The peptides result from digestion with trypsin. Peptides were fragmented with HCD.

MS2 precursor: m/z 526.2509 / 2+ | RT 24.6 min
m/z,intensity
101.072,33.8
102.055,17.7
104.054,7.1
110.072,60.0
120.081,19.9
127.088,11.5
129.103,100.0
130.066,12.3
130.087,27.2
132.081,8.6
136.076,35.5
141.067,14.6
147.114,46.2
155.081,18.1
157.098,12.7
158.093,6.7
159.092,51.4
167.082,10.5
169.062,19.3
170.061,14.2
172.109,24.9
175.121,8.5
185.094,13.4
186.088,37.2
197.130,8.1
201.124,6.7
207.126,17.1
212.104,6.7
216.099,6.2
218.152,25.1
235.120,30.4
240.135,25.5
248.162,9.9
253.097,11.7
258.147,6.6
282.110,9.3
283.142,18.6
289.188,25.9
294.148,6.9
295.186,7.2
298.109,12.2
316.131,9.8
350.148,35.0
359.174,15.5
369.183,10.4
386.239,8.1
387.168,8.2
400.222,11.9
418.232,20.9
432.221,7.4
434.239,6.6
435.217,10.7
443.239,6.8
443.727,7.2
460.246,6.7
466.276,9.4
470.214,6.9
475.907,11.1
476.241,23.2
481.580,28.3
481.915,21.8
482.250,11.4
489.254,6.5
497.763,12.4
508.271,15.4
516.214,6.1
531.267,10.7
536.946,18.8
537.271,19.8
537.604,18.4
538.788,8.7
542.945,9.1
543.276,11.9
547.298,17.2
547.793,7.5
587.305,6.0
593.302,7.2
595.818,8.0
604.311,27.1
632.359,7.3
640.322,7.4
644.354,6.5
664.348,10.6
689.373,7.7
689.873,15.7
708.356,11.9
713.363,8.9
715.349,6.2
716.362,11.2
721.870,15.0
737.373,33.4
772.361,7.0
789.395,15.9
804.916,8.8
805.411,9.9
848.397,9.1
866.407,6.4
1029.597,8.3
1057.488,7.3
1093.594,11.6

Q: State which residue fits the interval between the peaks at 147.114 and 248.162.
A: Here the gap is 101.048, a match for threonine (T) with its residue mass of 101.048.

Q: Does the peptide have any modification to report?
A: No modifications to list.

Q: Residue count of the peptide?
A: It contains 9 residues.

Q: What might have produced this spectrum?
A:
1) ANEPNFMTK (0.99)

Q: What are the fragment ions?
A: 147.11 [y1]; 248.16 [y2]; 640.32 [y5]; 737.37 [y6]; 369.18 [y6(2+)]; 866.41 [y7]; 186.09 [b2]; 129.10 [y1-H2O]; 130.09 [y1-NH3]; 508.27 [y4-H2O]; 848.40 [y7-H2O]; 169.06 [b2-NH3]; 298.11 [b3-NH3]; 158.09 [a2]; 102.06 [imm. E]; 104.05 [imm. M]; 120.08 [imm. F]

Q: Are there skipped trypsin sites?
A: Zero missed sites.